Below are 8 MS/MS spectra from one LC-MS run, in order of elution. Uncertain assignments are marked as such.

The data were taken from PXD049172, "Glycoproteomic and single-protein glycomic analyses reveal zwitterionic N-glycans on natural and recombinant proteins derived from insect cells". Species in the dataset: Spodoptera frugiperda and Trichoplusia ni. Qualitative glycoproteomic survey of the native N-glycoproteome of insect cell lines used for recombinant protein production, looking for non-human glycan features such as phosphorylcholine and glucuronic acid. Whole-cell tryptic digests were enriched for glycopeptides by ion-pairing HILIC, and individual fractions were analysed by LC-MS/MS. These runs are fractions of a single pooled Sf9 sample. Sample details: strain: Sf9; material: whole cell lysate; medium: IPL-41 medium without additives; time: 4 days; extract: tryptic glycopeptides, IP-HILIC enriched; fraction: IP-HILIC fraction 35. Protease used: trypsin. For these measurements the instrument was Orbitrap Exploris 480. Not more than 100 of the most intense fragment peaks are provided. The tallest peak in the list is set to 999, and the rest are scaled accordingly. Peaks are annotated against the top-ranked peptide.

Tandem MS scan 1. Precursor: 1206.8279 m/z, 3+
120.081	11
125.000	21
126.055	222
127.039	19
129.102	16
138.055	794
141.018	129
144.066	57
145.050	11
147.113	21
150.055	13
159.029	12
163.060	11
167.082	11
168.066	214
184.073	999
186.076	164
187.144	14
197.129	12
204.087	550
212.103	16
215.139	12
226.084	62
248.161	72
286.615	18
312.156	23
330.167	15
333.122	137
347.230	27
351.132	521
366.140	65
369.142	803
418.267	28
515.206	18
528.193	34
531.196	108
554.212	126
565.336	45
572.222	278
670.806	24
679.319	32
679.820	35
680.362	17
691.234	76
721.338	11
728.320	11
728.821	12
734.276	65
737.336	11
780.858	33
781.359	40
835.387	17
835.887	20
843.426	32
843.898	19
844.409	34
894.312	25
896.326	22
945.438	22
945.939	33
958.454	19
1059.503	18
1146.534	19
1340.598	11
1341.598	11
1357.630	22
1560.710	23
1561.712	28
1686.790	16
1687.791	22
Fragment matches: y_1 147.113; y_2 248.161; y_3 347.230; y_4 418.267; y_5 565.336; y_6 680.362; y_7 843.426; y_8 958.454; y_9 1059.503; y_10 1146.534; y_12 1357.630; y_12++ 679.319; b_2 215.139; b_3 330.167; y_1-H2O 129.102; y_12-NH3 1340.598; y_12-NH3++ 670.806; y_13-NH3++ 728.320; b_2-H2O 197.129; b_3-H2O 312.156; a_2 187.144; oxonium HexNAc fragment 138.055; oxonium HexNAc fragment 144.066; oxonium HexNAc-2H2O 168.066; oxonium HexNAc-H2O 186.076; oxonium HexNAc 204.087; oxonium HexHexNAc 366.140; oxonium Hex2HexNAc 528.193; Y0++ 843.898; Y1++ 945.438; Y0 1686.790; immonium F 120.081; y_12++ isotope 679.820; y_13-NH3++ isotope 728.821; Y1++ isotope 945.939; y_12-NH3 isotope 1341.598; Y0 isotope 1687.791
Proposed peptides:
* LTDPNSTDYDFAVTK, glycosylated (about 1931 Da of glycan, composition uncertain), taking the precursor as the M+1 isotope peak, probability 90%

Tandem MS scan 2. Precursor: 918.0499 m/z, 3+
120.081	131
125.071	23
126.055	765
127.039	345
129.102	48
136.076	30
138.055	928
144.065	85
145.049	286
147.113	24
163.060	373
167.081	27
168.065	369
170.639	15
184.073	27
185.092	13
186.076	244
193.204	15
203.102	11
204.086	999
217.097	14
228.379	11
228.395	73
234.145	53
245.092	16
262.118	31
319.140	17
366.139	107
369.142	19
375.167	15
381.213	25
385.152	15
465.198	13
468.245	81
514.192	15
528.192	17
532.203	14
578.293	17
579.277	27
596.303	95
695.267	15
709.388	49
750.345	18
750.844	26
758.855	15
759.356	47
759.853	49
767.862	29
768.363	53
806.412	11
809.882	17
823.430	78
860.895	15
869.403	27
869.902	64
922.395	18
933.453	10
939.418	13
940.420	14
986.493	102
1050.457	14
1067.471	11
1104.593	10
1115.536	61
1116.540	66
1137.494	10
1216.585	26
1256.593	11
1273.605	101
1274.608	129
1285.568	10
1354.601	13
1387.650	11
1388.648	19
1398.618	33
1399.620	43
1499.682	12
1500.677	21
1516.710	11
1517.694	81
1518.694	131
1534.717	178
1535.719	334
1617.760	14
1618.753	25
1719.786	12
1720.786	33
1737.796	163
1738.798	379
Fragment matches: y_1 147.113; y_2 234.145; y_3 381.213; y_4 468.245; y_5 596.303; y_6 709.388; y_7 823.430; y_8 986.493; y_9 1115.536; y_10 1216.585; y_11 1273.605; y_12 1387.650; b_2 262.118; b_3 319.140; b_8 939.418; b_9 1067.471; y_1-H2O 129.102; y_5-H2O 578.293; y_5-NH3 579.277; b_2-NH3 245.092; b_5-NH3 532.203; b_6-NH3 695.267; b_8-NH3 922.395; b_9-NH3 1050.457; b_10-NH3 1137.494; oxonium HexNAc fragment 138.055; oxonium HexNAc fragment 144.065; oxonium HexNAc-2H2O 168.065; oxonium HexNAc-H2O 186.076; oxonium HexNAc 204.086; oxonium HexHexNAc 366.139; oxonium Hex2HexNAc 528.192; Y0++ 767.862; Y1++ 869.403; Y0 1534.717; Y1 1737.796; immonium F 120.081; immonium Y 136.076; Y0++ isotope 768.363; Y1++ isotope 869.902; b_8 isotope 940.420; y_9 isotope 1116.540; y_11 isotope 1274.608; y_12 isotope 1388.648; Y0 isotope 1535.719; Y1 isotope 1738.798
Proposed peptides:
* FN[+1216.4229]GTEYNIQSFSK isolated at M+1, probability 90%
Modified residues: an N-glycan of composition HexNAc2Hex5 on N2
Molecular formula: C115H175N19O58
Calculated mass: 2750.1328 Da

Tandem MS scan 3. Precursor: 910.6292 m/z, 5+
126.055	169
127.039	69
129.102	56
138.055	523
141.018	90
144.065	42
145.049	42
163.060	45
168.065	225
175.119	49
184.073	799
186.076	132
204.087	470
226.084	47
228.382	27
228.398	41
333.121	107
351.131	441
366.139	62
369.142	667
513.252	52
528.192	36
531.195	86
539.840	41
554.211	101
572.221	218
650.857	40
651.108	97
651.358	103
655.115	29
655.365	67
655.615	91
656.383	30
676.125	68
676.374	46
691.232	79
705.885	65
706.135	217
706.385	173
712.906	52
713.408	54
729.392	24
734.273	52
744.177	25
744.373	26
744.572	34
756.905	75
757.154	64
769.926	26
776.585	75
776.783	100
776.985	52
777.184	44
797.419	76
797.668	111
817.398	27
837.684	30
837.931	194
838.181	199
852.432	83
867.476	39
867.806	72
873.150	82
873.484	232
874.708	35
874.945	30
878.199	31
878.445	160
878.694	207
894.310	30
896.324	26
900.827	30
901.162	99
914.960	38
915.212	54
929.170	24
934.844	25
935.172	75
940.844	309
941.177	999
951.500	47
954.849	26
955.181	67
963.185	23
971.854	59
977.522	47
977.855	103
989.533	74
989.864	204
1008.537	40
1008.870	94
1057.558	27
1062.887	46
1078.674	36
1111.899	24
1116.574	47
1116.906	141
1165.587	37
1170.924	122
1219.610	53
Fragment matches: y_1 175.119; y_9 1078.674; y_9++ 539.840; y_12++ 712.906; y_13++ 769.926; b_4 513.252; b_7 852.432; b_8 951.500; oxonium HexNAc fragment 138.055; oxonium HexNAc fragment 144.065; oxonium HexNAc-2H2O 168.065; oxonium HexNAc-H2O 186.076; oxonium HexNAc 204.087; oxonium HexHexNAc 366.139; oxonium Hex2HexNAc 528.192; Y0++++ 655.115; Y1++++ 705.885; Y4++++ 837.684; Y0+++ 873.150; Y5++++ 878.199; Y1+++ 940.844; Y1+Fuc+++ 989.533; Y2+++ 1008.537; Y4+++ 1116.574; Y0++++ isotope 655.365; Y0++++ 2nd isotope 655.615; Y1++++ isotope 706.135; Y1++++ 2nd isotope 706.385; y_12++ isotope 713.408; Y4++++ isotope 837.931; Y4++++ 2nd isotope 838.181; Y0+++ isotope 873.484; Y5++++ isotope 878.445; Y5++++ 2nd isotope 878.694; Y1+++ isotope 941.177; Y1+Fuc+++ isotope 989.864; Y2+++ isotope 1008.870; Y4+++ isotope 1116.906
Proposed peptides:
* RNNQPLEVKN[+1930.6923]NTMPVIVIRPER isolated at M+1, probability 90%
Modified residues: an N-glycan of composition HexNAc4Hex6Fuc1 on N10
Molecular formula: C186H315N41O87S
Calculated mass: 4547.1206 Da

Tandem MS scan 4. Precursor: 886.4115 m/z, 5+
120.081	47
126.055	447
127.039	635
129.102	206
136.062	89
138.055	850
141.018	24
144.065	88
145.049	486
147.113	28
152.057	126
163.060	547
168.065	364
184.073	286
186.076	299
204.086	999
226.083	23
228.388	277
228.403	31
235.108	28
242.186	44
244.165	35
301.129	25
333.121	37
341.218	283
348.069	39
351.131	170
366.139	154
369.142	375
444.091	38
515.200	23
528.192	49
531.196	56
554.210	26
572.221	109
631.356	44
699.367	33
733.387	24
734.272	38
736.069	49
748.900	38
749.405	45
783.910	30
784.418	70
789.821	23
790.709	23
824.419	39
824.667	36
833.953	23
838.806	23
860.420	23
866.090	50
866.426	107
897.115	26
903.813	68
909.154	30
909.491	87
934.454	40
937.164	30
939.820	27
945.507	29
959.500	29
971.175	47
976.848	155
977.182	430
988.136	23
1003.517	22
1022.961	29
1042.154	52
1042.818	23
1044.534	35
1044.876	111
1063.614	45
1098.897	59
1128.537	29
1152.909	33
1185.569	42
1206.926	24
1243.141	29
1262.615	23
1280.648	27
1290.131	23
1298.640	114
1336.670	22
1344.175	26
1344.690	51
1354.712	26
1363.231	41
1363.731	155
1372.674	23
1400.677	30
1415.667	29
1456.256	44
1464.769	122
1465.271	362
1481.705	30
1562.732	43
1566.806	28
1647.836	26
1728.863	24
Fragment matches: y_1 147.113; y_5 631.356; y_8 945.507; b_2 242.186; b_12++ 699.367; b_13++ 748.900; b_14++ 784.418; b_15++ 833.953; y_1-H2O 129.102; oxonium HexNAc fragment 138.055; oxonium HexNAc fragment 144.065; oxonium HexNAc-2H2O 168.065; oxonium HexNAc-H2O 186.076; oxonium HexNAc 204.086; oxonium HexHexNAc 366.139; oxonium Hex2HexNAc 528.192; Y0+++ 909.154; Y1+++ 976.848; Y2+++ 1044.534; Y0++ 1363.231; Y1++ 1464.769; immonium F 120.081; b_13++ isotope 749.405; Y0+++ isotope 909.491; Y1+++ isotope 977.182; Y2+++ isotope 1044.876; Y1++ isotope 1465.271
Proposed peptides:
* LKQNDAVRPNNFVAVN[+1702.5813]NTVTHFVK, probability 90%
Modified residues: an N-glycan of composition HexNAc2Hex8 on N16
Molecular formula: C185H299N39O85
Calculated mass: 4427.0273 Da

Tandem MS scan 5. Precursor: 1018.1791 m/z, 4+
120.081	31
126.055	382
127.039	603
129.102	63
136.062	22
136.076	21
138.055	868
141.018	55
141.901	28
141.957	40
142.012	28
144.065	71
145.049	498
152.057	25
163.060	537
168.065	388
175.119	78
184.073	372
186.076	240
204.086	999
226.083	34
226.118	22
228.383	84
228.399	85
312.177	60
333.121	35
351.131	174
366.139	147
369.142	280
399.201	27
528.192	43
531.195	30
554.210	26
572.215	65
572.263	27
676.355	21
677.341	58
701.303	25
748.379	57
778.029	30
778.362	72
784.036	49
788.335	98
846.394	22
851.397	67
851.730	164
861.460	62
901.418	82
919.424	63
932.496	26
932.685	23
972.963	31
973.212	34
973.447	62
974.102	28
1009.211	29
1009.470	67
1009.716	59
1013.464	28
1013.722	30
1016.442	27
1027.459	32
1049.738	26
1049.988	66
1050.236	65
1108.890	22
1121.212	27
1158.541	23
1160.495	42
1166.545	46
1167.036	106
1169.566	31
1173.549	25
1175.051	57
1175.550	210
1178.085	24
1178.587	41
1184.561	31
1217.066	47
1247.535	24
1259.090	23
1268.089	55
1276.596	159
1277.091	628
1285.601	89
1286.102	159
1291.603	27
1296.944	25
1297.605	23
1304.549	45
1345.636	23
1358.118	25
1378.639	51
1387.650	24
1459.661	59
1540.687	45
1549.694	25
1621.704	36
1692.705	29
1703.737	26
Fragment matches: no ion series assigned
Proposed peptides: no peptide assigned

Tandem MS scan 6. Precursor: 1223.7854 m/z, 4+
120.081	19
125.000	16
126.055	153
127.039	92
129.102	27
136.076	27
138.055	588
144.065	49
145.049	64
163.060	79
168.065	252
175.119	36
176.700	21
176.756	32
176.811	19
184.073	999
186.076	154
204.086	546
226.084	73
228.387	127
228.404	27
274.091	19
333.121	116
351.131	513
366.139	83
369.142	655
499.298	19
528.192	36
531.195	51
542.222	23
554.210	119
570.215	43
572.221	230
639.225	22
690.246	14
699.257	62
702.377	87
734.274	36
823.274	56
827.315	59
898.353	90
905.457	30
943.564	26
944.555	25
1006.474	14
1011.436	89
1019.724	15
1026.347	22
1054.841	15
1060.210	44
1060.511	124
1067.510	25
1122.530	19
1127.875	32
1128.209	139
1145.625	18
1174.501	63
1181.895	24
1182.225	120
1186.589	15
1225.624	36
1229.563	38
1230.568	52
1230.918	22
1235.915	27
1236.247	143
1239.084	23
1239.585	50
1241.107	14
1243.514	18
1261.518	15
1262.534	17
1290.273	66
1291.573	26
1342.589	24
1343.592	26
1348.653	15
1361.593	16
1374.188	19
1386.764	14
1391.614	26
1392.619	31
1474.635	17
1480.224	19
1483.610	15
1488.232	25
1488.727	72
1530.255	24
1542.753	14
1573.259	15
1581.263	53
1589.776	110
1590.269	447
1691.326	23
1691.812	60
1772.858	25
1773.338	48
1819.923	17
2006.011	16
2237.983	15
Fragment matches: y_1 175.119; y_4 499.298; b_5 570.215; b_6 699.257; b_7 827.315; b_8 898.353; b_9 1011.436; b_10 1174.501; b_13 1474.635; b_23++ 1239.084; b_11-H2O 1243.514; b_12-H2O 1342.589; b_23-NH3++ 1230.568; a_5 542.222; oxonium HexNAc fragment 138.055; oxonium HexNAc fragment 144.065; oxonium HexNAc-2H2O 168.065; oxonium HexNAc-H2O 186.076; oxonium HexNAc 204.086; oxonium HexHexNAc 366.139; oxonium Hex2HexNAc 528.192; Y2+++ 1127.875; Y3+++ 1181.895; Y4+++ 1235.915; Y0++ 1488.232; Y1++ 1589.776; immonium F 120.081; immonium Y 136.076; b_23++ isotope 1239.585; b_12-H2O isotope 1343.592; Y0++ isotope 1488.727
Proposed peptides:
* SESEHEQALYSVNGFNGALSDKIPLNR with an N-glycan of about 1915 Da, composition not settled, taking the precursor as the M+2 isotope peak, probability 90%

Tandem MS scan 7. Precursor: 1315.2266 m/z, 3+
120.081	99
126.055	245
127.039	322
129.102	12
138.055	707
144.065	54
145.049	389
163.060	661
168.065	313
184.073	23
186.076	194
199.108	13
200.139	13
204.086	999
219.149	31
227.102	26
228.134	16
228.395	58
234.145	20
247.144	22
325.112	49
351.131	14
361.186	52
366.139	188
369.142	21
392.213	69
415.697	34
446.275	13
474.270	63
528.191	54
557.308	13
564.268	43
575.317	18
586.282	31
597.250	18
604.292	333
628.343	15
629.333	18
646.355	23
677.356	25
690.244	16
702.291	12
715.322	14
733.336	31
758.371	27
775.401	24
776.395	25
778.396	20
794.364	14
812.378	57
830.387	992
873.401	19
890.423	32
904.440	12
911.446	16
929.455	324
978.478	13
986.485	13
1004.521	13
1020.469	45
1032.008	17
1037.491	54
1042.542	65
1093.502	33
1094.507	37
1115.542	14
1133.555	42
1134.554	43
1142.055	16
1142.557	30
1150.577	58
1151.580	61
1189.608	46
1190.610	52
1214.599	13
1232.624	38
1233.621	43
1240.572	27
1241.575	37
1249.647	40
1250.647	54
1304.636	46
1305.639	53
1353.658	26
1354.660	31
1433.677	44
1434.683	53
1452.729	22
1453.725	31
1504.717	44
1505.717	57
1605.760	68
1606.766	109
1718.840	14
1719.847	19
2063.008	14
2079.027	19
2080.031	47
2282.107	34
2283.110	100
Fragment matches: y_2 234.145; y_4 392.213; y_6 604.292; y_7 733.336; y_8 830.387; y_8++ 415.697; y_9 929.455; y_10 1042.542; y_11 1189.608; y_12 1304.636; y_13 1433.677; y_14 1504.717; y_15 1605.760; y_16 1718.840; b_2 247.144; b_3 361.186; b_4 474.270; b_5 575.317; b_6 646.355; b_7 775.401; b_8 890.423; b_9 1037.491; b_10 1150.577; b_11 1249.647; y_1-H2O 129.102; y_6-H2O 586.282; y_7-H2O 715.322; y_8-H2O 812.378; y_9-H2O 911.446; b_5-H2O 557.308; b_6-H2O 628.343; b_6-NH3 629.333; b_7-NH3 758.371; b_8-NH3 873.401; b_9-NH3 1020.469; b_10-NH3 1133.555; b_11-NH3 1232.624; a_2 219.149; a_4 446.275; oxonium HexNAc fragment 138.055; oxonium HexNAc fragment 144.065; oxonium HexNAc-2H2O 168.065; oxonium HexNAc-H2O 186.076; oxonium HexNAc 204.086; oxonium HexHexNAc 366.139; oxonium Hex2HexNAc 528.191; Y0 2079.027; Y1 2282.107; internal PE-CO 199.108; internal NI-CO 200.139; internal PE 227.102; internal NI 228.134; internal PEPDGT 597.250; immonium F 120.081; b_10-NH3 isotope 1134.554; b_10 isotope 1151.580; y_11 isotope 1190.610; b_11-NH3 isotope 1233.621; b_11 isotope 1250.647; y_12 isotope 1305.639; y_13 isotope 1434.683; y_14 isotope 1505.717; y_15 isotope 1606.766; y_16 isotope 1719.847
Proposed peptides:
* FVNITAEDFIVPEPDGTSK, glycosylated (about 1865 Da of glycan, composition uncertain), probability 90%

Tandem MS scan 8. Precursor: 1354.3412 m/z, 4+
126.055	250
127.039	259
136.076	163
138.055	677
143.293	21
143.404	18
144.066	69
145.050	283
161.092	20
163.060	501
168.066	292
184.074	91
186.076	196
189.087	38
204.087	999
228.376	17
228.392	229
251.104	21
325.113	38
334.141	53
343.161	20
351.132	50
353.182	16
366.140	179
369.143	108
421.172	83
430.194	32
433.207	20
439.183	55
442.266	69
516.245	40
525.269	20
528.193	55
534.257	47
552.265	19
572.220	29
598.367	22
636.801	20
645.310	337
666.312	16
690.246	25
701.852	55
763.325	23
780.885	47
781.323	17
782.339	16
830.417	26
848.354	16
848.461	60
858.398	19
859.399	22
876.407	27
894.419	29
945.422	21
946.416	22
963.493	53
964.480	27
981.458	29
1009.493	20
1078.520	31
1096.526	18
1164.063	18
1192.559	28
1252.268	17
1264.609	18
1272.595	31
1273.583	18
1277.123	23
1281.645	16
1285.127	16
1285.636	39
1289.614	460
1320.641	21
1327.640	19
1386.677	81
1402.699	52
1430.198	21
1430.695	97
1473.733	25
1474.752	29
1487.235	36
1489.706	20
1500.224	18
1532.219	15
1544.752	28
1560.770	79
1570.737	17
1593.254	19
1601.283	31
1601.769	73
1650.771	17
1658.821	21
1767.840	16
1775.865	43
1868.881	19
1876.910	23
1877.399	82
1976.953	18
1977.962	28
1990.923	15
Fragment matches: no ion series assigned
Proposed peptides: no confident match